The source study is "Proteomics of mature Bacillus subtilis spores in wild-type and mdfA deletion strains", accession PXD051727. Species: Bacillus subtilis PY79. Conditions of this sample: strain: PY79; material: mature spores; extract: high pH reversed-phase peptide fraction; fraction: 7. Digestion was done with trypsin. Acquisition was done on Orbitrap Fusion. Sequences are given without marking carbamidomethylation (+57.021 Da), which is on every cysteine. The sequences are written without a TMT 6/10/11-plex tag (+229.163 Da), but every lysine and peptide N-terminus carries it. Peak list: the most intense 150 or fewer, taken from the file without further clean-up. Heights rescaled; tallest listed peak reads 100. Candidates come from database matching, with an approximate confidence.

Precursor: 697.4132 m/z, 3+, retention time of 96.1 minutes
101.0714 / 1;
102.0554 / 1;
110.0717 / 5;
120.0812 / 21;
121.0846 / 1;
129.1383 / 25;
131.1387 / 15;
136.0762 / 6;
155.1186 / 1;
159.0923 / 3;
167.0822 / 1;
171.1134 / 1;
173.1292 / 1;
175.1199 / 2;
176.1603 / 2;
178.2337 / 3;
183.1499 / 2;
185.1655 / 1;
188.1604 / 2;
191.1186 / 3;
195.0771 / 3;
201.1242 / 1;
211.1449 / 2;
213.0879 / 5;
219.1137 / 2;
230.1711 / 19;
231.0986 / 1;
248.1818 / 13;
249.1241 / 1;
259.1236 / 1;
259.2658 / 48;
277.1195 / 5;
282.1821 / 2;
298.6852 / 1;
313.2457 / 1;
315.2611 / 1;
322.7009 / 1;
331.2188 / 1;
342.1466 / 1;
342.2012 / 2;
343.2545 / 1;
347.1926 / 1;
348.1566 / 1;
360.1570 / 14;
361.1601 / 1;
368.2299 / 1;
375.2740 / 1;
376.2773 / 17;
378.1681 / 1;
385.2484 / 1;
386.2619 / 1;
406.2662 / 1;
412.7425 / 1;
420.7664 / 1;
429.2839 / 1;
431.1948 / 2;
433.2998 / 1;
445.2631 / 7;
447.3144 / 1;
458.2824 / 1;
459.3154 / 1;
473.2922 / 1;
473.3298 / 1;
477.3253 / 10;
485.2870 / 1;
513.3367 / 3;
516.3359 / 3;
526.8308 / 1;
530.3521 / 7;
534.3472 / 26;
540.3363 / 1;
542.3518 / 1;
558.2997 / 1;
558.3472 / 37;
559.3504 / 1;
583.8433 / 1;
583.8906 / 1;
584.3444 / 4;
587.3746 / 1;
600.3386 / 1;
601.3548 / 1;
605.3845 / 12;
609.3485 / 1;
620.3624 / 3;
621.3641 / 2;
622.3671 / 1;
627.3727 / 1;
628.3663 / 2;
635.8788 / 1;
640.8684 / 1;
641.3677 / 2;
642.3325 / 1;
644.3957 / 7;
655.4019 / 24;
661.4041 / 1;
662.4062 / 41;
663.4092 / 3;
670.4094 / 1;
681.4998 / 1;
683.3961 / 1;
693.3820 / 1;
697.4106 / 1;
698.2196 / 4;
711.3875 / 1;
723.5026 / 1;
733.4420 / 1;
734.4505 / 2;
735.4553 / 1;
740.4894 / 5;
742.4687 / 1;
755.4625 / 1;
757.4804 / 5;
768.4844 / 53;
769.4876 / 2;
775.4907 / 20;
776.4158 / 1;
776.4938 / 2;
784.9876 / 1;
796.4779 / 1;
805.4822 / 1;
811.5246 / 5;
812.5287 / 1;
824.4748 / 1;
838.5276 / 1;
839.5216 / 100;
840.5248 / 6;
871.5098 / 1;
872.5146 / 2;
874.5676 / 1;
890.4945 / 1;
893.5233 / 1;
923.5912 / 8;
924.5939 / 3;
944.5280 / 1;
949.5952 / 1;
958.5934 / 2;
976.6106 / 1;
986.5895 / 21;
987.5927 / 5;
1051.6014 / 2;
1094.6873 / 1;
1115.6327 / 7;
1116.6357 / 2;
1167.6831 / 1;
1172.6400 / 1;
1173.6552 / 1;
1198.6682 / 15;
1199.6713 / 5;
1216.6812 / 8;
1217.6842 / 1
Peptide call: TNLPLAFETVIGAGTK (very high, 99%)
Modifications: only the fixed ones | Molecular formula: C90[13C]8H162N20[15N]2O27 | Theoretical neutral mass: 2089.2189 Da | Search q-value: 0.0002 | Species: Bacillus subtilis
Ion assignments:
m/z 102.06: imm E
m/z 120.08: imm F
m/z 121.08: imm F 13C
m/z 129.14: reporter
m/z 131.14: reporter
m/z 171.11: internal IG
m/z 173.13: internal TV-CO
m/z 183.15: internal LP-CO
m/z 191.12: internal AF-CO
m/z 201.12: internal TV
m/z 211.14: internal LP
m/z 213.09: internal ET-H2O
m/z 219.11: internal AF
m/z 230.17: whole tag
m/z 231.10: internal ET
m/z 249.12: internal FE-CO
m/z 277.12: internal FE
m/z 282.18: internal PLA
m/z 322.70: y5-H2O++
m/z 331.22: b1+
m/z 348.16: internal AFE
m/z 360.16: internal FET-H2O
m/z 361.16: internal FET-H2O 13C
m/z 376.28: y1+
m/z 378.17: internal FET
m/z 445.26: b2+
m/z 459.32: y2-H2O+
m/z 477.33: y2+
m/z 516.34: y3-H2O+
m/z 530.35: a3+
m/z 534.35: y3+
m/z 540.34: b3-H2O+
m/z 558.35: b3+
m/z 559.35: b3+ 13C
m/z 587.37: y4-H2O+
m/z 605.38: y4+
m/z 644.40: y5-H2O+
m/z 655.40: b4+
m/z 662.41: y5+
m/z 663.41: y5+ 13C
m/z 740.49: a5+
m/z 757.48: y6-H2O+
m/z 768.48: b5+
m/z 769.49: b5+ 13C
m/z 775.49: y6+
m/z 776.49: y6+ 13C
m/z 811.52: a6+
m/z 812.53: a6+ 13C
m/z 839.52: b6+
m/z 840.52: b6+ 13C
m/z 871.51: y15-H2O++
m/z 874.57: y7+
m/z 958.59: a7+
m/z 986.59: b7+
m/z 987.59: b7+ 13C
m/z 1115.63: b8+
m/z 1116.64: b8+ 13C
m/z 1198.67: b9-H2O+
m/z 1199.67: b9-H2O+ 13C
m/z 1216.68: b9+
m/z 1217.68: b9+ 13C